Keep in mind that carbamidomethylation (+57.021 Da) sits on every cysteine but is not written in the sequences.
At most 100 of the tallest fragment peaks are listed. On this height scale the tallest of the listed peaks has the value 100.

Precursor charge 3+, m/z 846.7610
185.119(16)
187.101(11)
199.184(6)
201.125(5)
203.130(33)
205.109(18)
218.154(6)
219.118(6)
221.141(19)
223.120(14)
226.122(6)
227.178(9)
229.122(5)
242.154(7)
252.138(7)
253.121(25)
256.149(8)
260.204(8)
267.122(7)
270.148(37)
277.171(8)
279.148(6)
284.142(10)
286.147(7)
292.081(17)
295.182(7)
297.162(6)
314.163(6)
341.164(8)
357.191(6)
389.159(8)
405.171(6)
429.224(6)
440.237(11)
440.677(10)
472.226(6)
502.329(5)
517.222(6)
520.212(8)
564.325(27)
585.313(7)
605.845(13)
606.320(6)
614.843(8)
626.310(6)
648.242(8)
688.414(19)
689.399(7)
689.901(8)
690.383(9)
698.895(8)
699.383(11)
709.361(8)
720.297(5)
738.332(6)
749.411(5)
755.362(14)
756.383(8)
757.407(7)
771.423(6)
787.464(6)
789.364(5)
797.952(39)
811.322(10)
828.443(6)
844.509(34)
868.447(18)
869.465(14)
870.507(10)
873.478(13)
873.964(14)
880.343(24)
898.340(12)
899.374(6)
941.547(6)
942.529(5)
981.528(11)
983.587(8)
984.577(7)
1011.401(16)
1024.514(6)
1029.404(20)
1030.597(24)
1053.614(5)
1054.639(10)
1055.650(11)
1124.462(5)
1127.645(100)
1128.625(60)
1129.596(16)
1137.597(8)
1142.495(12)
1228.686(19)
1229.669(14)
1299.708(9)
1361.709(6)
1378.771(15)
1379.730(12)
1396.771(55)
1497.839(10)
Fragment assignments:
260.204: y2 +IK
502.329: y4 +EI
688.414: y5 +W
787.464: y6 +V
844.509: y7 +G
1030.597: y8 +W
1127.645: y9 +P
564.325: y9(2+)
1228.686: y10 +T
614.843: y10(2+)
1299.708: y11 +A
1396.771: y12 +P
698.895: y12(2+)
292.081: b2 +MC
405.171: b3 +L
648.242: b5 +DQ
811.322: b6 +Y
898.340: b7 +S
1029.404: b8 +M
1142.495: b9 +L
605.845: y10-18(2+)
606.320: y10-17(2+)
1378.771: y12-18
1379.730: y12-17
690.383: y12-17(2+)
880.343: b7-18
1011.401: b8-18
1124.462: b9-18
252.138: internal-PAT-18
270.148: internal-PAT
341.164: internal-PWG
429.224: internal-SMLP
440.237: internal-PWGV
472.226: internal-GVWE
755.362: internal-PWGVWE
What it could be:
1) MCLDQYSMLPATPWGVWEIIK, probability 99%
Mods: only the fixed ones
Chemical formula: C117H176N26O31S3
Calculated mass: 2537.2157 Da
Explained intensity: 47%
Backbone bonds with an ion: 16 of 20
Source protein: Bifunctional methylenetetrahydrofolate dehydrogenase/cyclohydrolase, mitochondrial (MTHFD2, P13995)
Protein's organism: Homo sapiens
Observed mass: 2537.261 Da
Residues the ladder does not order: M1-C2, D4-Q5, E18-I19, I20-K21

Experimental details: The sample comes from Homo sapiens. Experimental condition: strain: HK-2; material: cells; treatment: sodium oxalate. Digested with trypsin. The mass spectrometer used was Q Exactive, with HCD as the fragmentation method.